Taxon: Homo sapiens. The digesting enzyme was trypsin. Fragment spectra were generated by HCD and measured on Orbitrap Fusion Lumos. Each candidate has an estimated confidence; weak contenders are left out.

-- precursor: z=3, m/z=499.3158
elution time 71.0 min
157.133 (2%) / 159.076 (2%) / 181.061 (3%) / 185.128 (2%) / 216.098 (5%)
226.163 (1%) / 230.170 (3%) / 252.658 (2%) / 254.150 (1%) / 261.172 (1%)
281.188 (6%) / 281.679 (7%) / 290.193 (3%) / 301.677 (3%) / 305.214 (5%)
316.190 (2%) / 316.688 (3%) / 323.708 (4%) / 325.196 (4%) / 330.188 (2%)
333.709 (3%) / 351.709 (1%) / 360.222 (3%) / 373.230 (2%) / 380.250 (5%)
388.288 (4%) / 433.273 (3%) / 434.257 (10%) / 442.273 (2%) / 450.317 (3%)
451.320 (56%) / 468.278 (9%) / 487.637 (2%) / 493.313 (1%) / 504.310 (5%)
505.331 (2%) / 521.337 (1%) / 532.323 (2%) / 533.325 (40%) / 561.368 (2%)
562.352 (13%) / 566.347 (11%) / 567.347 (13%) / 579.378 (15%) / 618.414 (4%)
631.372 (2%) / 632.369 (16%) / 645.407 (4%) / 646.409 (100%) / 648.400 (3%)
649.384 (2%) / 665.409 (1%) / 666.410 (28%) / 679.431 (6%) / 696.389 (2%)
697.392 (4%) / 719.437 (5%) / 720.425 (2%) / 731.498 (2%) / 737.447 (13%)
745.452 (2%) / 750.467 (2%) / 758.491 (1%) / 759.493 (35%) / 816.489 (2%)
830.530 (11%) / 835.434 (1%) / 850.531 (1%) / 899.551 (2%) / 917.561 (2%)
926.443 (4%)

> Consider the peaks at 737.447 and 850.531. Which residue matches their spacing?
They sit 113.084 apart, and that matches leucine or isoleucine (L/I) (residue mass 113.084).

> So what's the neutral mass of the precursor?
1494.926 Da, calculated as (m/z − 1.00728) × 3.

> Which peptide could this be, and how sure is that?
(+304.21)-EVLLASQK(+304.21)
How sure: 99%

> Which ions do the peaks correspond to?
451.32  y1
226.16  y1^2
579.38  y2
290.19  y2^2
666.41  y3
333.71  y3^2
737.45  y4
850.53  y5
434.26  b1
533.33  b2
646.41  b3
759.49  b4
830.53  b5
917.56  b6
561.37  y2-H2O
562.35  y2-NH3
281.68  y2-NH3^2
648.40  y3-H2O
649.38  y3-NH3
325.20  y3-NH3^2
719.44  y4-H2O
720.43  y4-NH3
360.22  y4-H2O^2
899.55  b6-H2O
505.33  a2
618.41  a3
731.50  a4
493.31  precursor-H2O^3
157.13  internal LA-CO
159.08  internal AS
185.13  internal LA
216.10  internal SQ
305.21  whole tag